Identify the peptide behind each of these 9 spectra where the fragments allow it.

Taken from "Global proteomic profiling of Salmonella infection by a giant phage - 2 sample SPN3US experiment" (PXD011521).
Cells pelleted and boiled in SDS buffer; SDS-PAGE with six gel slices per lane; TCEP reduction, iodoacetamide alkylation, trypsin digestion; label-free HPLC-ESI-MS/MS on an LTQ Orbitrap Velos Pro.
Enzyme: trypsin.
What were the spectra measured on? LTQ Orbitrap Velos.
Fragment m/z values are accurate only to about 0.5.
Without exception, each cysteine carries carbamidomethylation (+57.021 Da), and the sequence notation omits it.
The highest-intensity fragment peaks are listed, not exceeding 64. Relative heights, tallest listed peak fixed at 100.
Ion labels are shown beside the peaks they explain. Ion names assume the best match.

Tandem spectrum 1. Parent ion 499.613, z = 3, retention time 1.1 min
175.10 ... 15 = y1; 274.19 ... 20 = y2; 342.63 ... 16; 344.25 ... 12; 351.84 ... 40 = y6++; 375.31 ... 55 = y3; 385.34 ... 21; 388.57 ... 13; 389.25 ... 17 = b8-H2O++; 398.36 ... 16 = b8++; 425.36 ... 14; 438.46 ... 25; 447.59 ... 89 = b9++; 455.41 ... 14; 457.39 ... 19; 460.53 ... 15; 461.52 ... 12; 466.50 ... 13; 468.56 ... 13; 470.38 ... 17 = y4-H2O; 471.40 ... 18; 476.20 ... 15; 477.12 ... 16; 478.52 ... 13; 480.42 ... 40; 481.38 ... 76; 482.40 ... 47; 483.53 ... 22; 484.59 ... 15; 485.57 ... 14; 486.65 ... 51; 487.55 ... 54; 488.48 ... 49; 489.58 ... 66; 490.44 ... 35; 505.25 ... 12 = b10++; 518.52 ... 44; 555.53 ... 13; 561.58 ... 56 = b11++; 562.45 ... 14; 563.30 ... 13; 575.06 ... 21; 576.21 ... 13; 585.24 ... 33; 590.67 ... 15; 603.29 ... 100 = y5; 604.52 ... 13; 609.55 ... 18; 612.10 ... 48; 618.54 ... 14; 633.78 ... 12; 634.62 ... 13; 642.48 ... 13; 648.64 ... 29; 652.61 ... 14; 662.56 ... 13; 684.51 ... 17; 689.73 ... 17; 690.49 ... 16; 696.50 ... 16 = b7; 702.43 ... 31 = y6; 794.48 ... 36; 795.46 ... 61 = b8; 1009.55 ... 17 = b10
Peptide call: VPTPN[Deamidated]VSVVDLTVR (probable, 85%) / none of these (unlikely, 15%)
Share of listed intensity explained: 33%
Stretches of unproven order: V1-S7

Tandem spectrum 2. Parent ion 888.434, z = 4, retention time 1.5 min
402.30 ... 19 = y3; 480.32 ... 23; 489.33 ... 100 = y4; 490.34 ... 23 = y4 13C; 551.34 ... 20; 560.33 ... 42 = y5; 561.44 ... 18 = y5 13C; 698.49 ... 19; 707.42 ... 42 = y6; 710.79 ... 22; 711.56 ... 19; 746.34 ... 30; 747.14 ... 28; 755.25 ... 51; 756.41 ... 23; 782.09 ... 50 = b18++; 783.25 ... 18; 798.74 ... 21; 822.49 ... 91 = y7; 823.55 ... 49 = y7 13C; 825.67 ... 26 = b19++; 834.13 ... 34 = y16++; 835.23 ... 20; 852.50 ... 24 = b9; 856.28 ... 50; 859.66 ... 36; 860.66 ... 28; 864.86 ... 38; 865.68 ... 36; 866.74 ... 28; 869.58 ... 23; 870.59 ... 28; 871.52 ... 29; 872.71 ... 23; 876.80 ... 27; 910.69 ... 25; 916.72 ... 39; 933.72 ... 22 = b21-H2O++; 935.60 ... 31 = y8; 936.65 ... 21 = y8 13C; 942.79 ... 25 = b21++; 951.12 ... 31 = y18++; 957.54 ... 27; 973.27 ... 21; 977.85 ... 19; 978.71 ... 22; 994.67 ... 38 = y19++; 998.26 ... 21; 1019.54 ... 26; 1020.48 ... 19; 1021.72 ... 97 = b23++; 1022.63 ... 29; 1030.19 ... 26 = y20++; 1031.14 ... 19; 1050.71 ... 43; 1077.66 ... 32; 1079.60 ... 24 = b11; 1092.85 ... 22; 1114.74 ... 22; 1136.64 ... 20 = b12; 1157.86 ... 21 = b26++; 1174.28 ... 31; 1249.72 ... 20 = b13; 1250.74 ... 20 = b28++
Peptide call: LIVLGGPAMNIGLGGGAASSM[Oxidation]ASGQSDADLDFASVQR at M+1 (likely, 65%) / LIVLGGPAMNIGLGGGAASSM[Oxidation]ASGQ[Deamidated]SDADLDFASVQR (unlikely, 20%) / none of these (unlikely, 15%)
A deamidated peptide is hard to tell from a heavier isotope of the unmodified one.

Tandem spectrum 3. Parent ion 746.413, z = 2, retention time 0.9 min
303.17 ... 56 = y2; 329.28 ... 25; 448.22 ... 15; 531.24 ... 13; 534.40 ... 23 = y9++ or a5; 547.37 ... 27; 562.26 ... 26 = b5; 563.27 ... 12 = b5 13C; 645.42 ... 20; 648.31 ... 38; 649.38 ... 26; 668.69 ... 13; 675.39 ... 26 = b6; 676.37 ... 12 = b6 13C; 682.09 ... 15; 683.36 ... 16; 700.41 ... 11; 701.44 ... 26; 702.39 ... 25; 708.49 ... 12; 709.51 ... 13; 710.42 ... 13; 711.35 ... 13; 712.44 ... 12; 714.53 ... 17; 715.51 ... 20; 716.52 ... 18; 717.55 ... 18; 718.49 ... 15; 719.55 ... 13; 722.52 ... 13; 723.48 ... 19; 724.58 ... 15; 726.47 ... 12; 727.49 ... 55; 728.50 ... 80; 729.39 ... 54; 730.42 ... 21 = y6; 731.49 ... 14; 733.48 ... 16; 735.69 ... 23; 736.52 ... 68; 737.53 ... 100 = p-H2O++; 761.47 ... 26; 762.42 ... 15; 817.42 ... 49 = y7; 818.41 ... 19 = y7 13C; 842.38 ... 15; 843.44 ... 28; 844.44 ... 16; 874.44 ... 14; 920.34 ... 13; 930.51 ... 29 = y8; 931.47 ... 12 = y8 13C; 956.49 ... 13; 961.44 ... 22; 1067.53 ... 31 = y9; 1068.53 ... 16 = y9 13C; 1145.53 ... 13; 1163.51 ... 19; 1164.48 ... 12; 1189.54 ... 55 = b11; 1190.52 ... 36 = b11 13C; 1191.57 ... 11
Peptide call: [Delta:H(2)C(2)]-EGLVHISQIADKR (possible, 60%) / none of these (possible, 40%)

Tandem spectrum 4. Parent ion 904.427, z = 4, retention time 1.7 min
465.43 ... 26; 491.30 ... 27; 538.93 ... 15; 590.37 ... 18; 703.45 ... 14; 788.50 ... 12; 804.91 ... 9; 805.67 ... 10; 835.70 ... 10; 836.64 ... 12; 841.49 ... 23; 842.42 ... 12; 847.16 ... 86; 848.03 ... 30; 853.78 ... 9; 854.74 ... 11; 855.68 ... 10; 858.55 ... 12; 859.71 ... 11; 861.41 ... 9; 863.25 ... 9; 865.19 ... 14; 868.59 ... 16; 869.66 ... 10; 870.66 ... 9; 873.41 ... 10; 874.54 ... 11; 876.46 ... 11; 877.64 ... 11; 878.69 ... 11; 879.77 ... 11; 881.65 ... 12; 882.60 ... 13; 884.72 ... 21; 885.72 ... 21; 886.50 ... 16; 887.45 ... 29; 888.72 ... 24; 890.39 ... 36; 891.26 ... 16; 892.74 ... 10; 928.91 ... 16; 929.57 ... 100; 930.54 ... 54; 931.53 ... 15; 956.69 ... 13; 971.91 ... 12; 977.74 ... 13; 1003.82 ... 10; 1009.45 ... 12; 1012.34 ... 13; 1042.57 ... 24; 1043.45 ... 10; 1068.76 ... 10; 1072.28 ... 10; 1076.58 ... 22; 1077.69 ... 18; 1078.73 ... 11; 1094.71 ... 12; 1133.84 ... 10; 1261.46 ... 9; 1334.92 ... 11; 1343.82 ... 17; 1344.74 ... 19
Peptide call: none found

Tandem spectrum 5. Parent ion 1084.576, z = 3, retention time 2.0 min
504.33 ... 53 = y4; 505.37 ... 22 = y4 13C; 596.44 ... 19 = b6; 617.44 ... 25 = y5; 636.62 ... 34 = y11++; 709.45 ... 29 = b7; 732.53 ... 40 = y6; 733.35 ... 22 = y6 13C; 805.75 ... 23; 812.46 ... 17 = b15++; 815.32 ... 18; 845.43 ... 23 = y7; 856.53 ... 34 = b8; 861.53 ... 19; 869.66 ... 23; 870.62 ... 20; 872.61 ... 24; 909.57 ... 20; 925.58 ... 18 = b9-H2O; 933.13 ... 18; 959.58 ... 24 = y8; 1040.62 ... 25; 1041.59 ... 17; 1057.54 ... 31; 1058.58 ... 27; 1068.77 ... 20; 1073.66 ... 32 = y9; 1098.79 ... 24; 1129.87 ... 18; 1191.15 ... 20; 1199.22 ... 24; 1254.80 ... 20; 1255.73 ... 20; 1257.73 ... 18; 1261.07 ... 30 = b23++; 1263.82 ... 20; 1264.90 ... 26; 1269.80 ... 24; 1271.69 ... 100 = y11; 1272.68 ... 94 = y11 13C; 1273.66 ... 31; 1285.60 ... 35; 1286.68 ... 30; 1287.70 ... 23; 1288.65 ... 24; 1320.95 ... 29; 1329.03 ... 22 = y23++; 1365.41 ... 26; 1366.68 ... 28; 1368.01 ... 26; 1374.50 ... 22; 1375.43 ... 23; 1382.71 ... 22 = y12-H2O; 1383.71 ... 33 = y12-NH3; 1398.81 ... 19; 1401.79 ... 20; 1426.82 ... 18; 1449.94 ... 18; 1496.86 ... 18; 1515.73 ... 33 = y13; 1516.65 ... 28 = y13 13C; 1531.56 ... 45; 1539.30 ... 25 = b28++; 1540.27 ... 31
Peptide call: VLLAQALFSN[Deamidated]PEILLLDEPTNNLDIDTIR (likely, 70%) / VLLAQALFSNPEILLLDEPTN[Deamidated]NLDIDTIR (unlikely, 15%) / none of these (unlikely, 15%)

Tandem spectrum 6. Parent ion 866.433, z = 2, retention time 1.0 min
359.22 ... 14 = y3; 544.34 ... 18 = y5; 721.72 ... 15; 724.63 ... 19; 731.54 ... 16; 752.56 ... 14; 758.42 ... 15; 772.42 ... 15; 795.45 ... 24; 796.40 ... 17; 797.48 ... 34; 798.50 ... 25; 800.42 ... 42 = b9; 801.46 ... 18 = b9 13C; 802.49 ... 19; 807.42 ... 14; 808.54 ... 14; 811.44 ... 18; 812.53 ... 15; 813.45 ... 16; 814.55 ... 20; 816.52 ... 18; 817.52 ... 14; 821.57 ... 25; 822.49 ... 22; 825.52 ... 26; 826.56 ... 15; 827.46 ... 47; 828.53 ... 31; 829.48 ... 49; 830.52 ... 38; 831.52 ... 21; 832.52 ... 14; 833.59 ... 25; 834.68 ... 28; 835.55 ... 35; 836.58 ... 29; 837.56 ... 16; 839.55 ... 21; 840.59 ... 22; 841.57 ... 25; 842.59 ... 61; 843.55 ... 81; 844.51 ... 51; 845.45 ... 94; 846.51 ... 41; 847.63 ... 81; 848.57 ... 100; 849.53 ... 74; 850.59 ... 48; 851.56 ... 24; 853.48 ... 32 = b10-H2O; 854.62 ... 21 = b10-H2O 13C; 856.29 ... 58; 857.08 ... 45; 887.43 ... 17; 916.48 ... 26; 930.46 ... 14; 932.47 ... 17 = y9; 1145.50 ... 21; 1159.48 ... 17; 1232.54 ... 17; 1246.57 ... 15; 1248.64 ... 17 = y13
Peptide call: IGVLTSGGDAPGM[Dioxidation]NAAIR (unlikely, 35%) / none of these (likely, 65%)

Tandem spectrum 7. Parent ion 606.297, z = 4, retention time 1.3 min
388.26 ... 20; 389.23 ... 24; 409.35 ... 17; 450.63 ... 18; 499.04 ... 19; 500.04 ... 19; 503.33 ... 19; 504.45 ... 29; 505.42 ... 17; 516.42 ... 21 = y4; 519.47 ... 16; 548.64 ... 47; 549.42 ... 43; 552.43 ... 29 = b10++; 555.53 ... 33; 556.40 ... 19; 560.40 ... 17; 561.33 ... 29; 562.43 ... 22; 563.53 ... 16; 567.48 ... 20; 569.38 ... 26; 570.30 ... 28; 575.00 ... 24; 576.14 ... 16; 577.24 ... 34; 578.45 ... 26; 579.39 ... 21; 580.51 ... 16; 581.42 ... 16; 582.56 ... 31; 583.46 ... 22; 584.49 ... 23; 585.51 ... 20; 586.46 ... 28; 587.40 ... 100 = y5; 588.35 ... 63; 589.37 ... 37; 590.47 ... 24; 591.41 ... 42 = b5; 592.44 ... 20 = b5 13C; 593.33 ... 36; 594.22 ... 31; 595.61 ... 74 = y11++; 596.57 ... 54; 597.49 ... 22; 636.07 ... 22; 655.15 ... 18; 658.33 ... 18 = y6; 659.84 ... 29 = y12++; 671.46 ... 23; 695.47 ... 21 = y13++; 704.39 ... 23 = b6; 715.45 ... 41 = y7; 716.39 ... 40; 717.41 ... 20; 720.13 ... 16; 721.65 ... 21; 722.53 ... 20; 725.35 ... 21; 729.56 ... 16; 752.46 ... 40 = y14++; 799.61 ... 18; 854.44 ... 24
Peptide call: RGDDFITLNAEQAM[Oxidation]QGAADILR at M+1 (likely, 80%) / RGDDFITLN[Deamidated]AEQAM[Oxidation]QGAADILR (unlikely, 10%) / RGDDFITLNAEQAM[Oxidation]Q[Deamidated]GAADILR (unlikely, 5%)
A deamidated peptide is hard to tell from a heavier isotope of the unmodified one.

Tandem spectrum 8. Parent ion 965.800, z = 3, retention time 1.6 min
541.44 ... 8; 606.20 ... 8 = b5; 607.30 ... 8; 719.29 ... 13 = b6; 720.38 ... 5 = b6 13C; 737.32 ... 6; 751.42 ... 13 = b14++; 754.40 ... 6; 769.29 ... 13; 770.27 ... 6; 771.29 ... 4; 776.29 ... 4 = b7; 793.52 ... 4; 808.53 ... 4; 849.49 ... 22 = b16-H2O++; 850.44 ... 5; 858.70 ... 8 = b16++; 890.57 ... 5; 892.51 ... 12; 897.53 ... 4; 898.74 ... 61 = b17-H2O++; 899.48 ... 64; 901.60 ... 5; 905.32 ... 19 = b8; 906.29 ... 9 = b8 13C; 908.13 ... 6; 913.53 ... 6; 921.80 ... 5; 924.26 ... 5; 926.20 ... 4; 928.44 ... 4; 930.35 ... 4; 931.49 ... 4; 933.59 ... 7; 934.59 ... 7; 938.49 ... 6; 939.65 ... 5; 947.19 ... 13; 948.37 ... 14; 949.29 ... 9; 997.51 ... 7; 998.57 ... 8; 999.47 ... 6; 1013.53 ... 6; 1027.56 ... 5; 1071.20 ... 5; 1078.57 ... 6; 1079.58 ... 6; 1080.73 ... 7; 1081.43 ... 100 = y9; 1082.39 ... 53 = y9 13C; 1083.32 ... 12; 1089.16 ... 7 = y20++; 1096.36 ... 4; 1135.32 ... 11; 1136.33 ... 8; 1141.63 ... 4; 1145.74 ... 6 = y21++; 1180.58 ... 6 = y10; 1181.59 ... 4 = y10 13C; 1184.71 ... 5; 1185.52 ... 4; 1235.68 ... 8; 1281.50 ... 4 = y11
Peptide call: [Delta:H(2)C(2)]-TAEDYLGEPVTEAVITVPAYFNDAQR (possible, 40%) / none of these (possible, 60%)

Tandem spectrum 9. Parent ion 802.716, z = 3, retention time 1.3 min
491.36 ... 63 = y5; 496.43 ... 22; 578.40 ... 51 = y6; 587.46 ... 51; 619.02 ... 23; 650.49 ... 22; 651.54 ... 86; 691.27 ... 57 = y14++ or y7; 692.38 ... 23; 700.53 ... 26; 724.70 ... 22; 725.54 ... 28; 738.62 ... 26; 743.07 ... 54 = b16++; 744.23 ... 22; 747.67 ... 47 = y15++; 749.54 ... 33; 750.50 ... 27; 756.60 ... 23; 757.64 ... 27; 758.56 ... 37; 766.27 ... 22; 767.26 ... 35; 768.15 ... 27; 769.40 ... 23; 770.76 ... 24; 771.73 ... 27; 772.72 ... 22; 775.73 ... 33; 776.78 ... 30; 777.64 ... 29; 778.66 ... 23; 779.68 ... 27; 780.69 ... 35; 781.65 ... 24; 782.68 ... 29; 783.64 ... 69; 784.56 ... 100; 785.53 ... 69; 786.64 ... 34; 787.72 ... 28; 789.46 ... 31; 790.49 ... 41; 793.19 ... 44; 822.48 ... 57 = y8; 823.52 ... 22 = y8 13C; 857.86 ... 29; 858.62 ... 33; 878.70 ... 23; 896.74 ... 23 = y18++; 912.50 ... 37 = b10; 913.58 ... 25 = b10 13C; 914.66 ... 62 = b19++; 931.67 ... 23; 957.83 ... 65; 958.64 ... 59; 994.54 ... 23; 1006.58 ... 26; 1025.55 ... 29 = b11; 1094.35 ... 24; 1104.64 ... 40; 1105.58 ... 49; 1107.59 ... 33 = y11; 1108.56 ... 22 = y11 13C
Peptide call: AEAGDVANAILDGTDAVMLSGESAK at M+1 (probable, 85%) / none of these (unlikely, 15%)
Share of listed intensity explained: 25%
Stretches of unproven order: A1-A7, N8-I10, D12-T14, D15-A16, M18-L19, G21-K25